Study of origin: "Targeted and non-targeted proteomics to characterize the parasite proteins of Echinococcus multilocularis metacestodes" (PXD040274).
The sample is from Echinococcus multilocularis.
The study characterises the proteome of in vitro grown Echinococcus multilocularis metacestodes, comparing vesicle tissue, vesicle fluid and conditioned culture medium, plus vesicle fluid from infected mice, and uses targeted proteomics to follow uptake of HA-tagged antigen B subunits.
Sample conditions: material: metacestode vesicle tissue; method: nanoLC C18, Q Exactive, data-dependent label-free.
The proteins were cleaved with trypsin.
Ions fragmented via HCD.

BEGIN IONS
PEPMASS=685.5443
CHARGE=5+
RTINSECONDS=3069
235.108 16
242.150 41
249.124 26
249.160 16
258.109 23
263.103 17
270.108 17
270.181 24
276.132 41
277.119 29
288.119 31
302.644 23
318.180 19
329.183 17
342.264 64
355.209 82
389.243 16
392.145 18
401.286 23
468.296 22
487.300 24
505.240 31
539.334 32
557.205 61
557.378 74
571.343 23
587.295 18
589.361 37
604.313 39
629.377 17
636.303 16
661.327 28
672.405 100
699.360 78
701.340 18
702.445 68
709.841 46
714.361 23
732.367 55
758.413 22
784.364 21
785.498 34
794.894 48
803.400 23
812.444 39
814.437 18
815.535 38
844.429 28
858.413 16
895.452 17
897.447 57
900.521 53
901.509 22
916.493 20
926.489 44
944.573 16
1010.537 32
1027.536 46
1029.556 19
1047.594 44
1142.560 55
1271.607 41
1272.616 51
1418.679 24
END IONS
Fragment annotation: 355.209 [y3]; 468.296 [y4]; 539.334 [y5]; 699.360 [y6]; 812.444 [y7]; 926.489 [y8]; 1027.536 [y9]; 1142.560 [y10]; 1271.607 [y11]; 636.303 [y11++]; 1418.679 [y12]; 709.841 [y12++]; 794.894 [y14++]; 844.429 [y15++]; 276.132 [b2]; 505.240 [b5]; 604.313 [b6]; 661.327 [b7]; 732.367 [b8]; 714.361 [b8-H2O]; 242.150 [int AAV]; 270.108 [int EAS-H2O]; 270.181 [int LVG]; 288.119 [int EAS]; 318.180 [int GLF]; 329.183 [int TNL]; 392.145 [int FED]; 1272.616 [y11 isotope]
Proposed peptide: FQSAAVGALQEASEAYLVGLFEDTNLC[Carbamidomethyl]AIHAK [99%]
PTMs: carbamidomethylation on C27; Theoretical neutral mass: 3422.6817 Da; Backbone bonds with an ion: 17 of 31; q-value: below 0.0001; Protein match: Histone H3 (A0A068Y7V0); Position in protein: 85-116; Neutral mass: 3422.685 Da